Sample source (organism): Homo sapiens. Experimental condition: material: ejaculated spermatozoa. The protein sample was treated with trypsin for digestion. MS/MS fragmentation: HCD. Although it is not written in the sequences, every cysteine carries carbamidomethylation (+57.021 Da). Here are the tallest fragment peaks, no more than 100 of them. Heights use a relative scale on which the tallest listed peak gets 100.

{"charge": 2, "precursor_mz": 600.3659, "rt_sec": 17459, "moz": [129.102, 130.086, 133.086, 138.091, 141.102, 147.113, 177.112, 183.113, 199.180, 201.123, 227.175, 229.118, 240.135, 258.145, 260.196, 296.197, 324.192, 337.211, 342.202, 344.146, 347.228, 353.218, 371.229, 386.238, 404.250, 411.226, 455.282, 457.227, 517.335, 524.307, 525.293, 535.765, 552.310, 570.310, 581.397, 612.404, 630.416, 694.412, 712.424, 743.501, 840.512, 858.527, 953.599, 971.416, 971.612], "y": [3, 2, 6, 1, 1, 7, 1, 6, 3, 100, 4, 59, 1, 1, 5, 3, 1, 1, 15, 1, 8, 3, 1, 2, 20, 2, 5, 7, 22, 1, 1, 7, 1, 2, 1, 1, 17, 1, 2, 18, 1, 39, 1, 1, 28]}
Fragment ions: 201.123 (a2); 229.118 (b2); 858.527 (y8); 971.612 (y9); 517.335 (y5); 404.250 (y4); 743.501 (y7); 630.416 (y6); 342.202 (b3); 347.228 (y3); 457.227 (b4); 147.113 (y1); 455.282 (internal-LLDL); 260.196 (y2); 227.175 (internal-LL); 129.102 (y1-H2O); 199.180 (internal-LL-CO); 386.238 (y4-H2O); 570.310 (b5); 130.086 (y1-NH3); 240.135 (internal-LGS-H2O); 371.229 (internal-LLGS); 840.512 (y8-H2O); 324.192 (b3-H2O); 612.404 (y6-H2O); 258.145 (internal-LGS); 953.599 (y9-H2O)
Matches:
- DLLDLLLGSLK, 99%
Mods: none; Formula: C55H98N12O17; Calculated monoisotopic mass: 1198.7173 Da; Error: -0.0 ppm; Protein: Maestro heat-like repeat-containing protein family member 7 (MROH7, Q68CQ1); Protein positions: 814-824; Taxon: Homo sapiens